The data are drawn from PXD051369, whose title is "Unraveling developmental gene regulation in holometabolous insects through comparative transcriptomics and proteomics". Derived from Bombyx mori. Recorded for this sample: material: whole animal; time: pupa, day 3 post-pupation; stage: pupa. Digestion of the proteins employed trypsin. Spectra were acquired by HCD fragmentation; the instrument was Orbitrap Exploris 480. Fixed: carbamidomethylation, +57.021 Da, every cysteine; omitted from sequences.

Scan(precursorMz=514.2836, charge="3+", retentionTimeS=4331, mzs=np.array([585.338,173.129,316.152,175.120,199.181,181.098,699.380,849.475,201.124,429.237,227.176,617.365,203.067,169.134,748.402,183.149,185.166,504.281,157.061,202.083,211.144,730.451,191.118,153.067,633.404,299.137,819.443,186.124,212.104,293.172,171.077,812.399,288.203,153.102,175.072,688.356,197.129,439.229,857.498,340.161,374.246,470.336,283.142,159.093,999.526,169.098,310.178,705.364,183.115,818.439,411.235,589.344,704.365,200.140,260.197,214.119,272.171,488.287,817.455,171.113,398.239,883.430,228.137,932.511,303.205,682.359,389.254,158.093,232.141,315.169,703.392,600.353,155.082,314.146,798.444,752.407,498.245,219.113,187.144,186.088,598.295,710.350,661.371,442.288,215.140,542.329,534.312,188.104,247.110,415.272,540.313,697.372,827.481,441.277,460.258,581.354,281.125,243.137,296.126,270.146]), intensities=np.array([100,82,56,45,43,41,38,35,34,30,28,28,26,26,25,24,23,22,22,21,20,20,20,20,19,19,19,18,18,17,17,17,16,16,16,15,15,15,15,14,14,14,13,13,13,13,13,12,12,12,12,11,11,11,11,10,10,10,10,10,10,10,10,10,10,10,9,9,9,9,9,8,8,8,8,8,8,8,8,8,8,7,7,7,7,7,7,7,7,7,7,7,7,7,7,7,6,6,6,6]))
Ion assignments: 303.205: y3 +GVK, 374.246: y4 +A, 488.287: y5 +N, 585.338: y6 +P, 293.172: y6++, 699.380: y7 +N, 798.444: y8 +V, 999.526: y10 +SN, 203.067: b2 +SD, 316.152: b3 +I, 429.237: b4 +I, 682.359: y7-NH3, 661.371: y13-NH3++, 175.072: a2, 228.137: internal AGV, 283.142: internal PNA, 315.169: internal ISN, 340.161: internal PNAG, 439.229: internal PNAGV
Candidate: SDIIISNVNPNAGVK (confidence 99%)
Mods: none | Formula: C66H113N19O23 | Precursor mass error: +2.1 ppm | Share of listed intensity explained: 25% | Backbone bonds with an ion: 10 of 14 | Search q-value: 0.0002 | Observed mass: 1539.829 Da | Order not fixed by the main ion series: S1-D2, S6-N7, G13-K15